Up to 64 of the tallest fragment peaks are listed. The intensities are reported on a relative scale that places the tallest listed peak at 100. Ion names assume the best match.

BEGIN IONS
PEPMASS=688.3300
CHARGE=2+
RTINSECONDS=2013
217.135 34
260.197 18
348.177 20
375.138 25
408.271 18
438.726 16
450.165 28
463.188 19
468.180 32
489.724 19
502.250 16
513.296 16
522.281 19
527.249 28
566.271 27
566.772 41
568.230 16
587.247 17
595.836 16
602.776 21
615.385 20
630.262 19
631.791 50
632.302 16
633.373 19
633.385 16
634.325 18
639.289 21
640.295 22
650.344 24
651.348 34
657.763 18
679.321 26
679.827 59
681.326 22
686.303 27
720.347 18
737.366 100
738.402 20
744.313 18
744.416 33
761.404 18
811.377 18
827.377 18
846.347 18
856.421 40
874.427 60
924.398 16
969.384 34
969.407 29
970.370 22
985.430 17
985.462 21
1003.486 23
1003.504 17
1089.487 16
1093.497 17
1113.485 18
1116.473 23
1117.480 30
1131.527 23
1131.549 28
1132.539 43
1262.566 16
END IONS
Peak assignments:
y2 +IK 260.197
y4 +DF 522.281
y5 +Q 650.344
y6 +S 737.366
y7 +H 874.427
y9 +EQ 1131.549
y9(2+) 566.271
y10 +M 1262.566
y10(2+) 631.791
b5 639.289
b8 +SQD 969.407
b9 +F 1116.473
y6-NH3 720.347
y7-H2O 856.421
y8-NH3 985.462
a2 217.135
precursor-H2O(2+) 679.321
precursor-NH3(2+) 679.827
internal-HSQD 468.180
b9+i 1117.480
First choice: LMEQHSQDFIK
Probability: 99%
Mass error: -10.7 ppm | Explained intensity: 42% | Backbone bonds with an ion: 8 of 10 | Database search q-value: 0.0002 | Termini: one end was not made by the enzyme | Order not fixed by the main ion series: E3-Q4, I10-K11

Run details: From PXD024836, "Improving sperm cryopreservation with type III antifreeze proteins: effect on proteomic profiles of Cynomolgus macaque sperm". The sample: organism: Macaca fascicularis; material: sperm. The digestion used trypsin. The instrument in this experiment was timsTOF Pro.